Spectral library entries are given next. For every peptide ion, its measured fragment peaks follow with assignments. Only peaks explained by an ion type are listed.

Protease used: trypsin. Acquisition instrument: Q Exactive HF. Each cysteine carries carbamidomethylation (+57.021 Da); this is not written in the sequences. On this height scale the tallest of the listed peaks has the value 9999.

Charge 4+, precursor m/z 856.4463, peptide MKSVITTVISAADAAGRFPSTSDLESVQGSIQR
mass:159.076 RelativeIntensity:382 assignment:SA internal
mass:159.112 RelativeIntensity:1126 assignment:SV-CO internal
mass:173.128 RelativeIntensity:381 assignment:TV-CO internal
mass:175.119 RelativeIntensity:1855 assignment:y1
mass:185.092 RelativeIntensity:392 assignment:PS internal
mass:187.108 RelativeIntensity:461 assignment:SV internal
mass:201.123 RelativeIntensity:1269 assignment:TV internal
mass:215.139 RelativeIntensity:402 assignment:IT internal
mass:228.134 RelativeIntensity:443 assignment:VQ internal
mass:243.134 RelativeIntensity:311 assignment:LE internal
mass:260.142 RelativeIntensity:565 assignment:b2
mass:286.149 RelativeIntensity:396 assignment:y2-NH3
mass:303.177 RelativeIntensity:1402 assignment:y2
mass:335.684 RelativeIntensity:369 assignment:y6-H2O^2
mass:416.262 RelativeIntensity:1398 assignment:y3
mass:488.199 RelativeIntensity:1278 assignment:PSTSD internal
mass:503.289 RelativeIntensity:1933 assignment:y4
mass:559.328 RelativeIntensity:1043 assignment:b5
mass:560.315 RelativeIntensity:9506 assignment:y5
mass:660.370 RelativeIntensity:1167 assignment:b6
mass:670.361 RelativeIntensity:527 assignment:y6-H2O
mass:671.342 RelativeIntensity:2168 assignment:y6-NH3
mass:688.371 RelativeIntensity:9999 assignment:y6
mass:743.408 RelativeIntensity:371 assignment:b7-H2O
mass:761.414 RelativeIntensity:507 assignment:b7
mass:787.437 RelativeIntensity:2707 assignment:y7
mass:843.474 RelativeIntensity:376 assignment:b8-NH3
mass:860.489 RelativeIntensity:2658 assignment:b8
mass:874.474 RelativeIntensity:5590 assignment:y8
mass:910.484 RelativeIntensity:405 assignment:b18^2
mass:973.568 RelativeIntensity:1506 assignment:b9
mass:982.509 RelativeIntensity:566 assignment:y18^2
mass:1003.507 RelativeIntensity:3789 assignment:y9
mass:1018.024 RelativeIntensity:1273 assignment:y19^2
mass:1053.539 RelativeIntensity:1029 assignment:y20^2
mass:1054.036 RelativeIntensity:1532 assignment:y20^2 13C
mass:1111.048 RelativeIntensity:1096 assignment:y21^2
mass:1116.590 RelativeIntensity:492 assignment:y10
mass:1146.547 RelativeIntensity:496 assignment:y22^2
mass:1154.083 RelativeIntensity:1805 assignment:b23^2
mass:1154.588 RelativeIntensity:2793 assignment:b23^2 13C
Confidence: 0.99

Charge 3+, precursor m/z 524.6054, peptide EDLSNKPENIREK
mass:201.122 RelativeIntensity:1275 assignment:LS internal
mass:217.081 RelativeIntensity:1392 assignment:a2
mass:243.145 RelativeIntensity:1022 assignment:NK internal
mass:245.077 RelativeIntensity:1951 assignment:b2
mass:432.261 RelativeIntensity:1097 assignment:y3
mass:443.243 RelativeIntensity:1401 assignment:y7^2
mass:507.288 RelativeIntensity:1419 assignment:y8^2
mass:607.831 RelativeIntensity:2004 assignment:y10^2
mass:659.382 RelativeIntensity:1243 assignment:y5
mass:885.475 RelativeIntensity:9999 assignment:y7
Confidence: 0.99

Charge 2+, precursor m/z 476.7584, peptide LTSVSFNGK
mass:187.144 RelativeIntensity:9256 assignment:a2
mass:197.128 RelativeIntensity:2780 assignment:b2-H2O
mass:204.134 RelativeIntensity:1847 assignment:y2
mass:207.112 RelativeIntensity:2348 assignment:SF-CO internal
mass:215.138 RelativeIntensity:3051 assignment:b2
mass:235.107 RelativeIntensity:1832 assignment:SF internal
mass:284.160 RelativeIntensity:1926 assignment:b3-H2O
mass:301.149 RelativeIntensity:2409 assignment:y3-NH3
mass:318.176 RelativeIntensity:7829 assignment:y3
mass:465.245 RelativeIntensity:4719 assignment:y4
mass:552.276 RelativeIntensity:9999 assignment:y5
mass:738.375 RelativeIntensity:8331 assignment:y7
mass:839.423 RelativeIntensity:2212 assignment:y8
Confidence: 0.99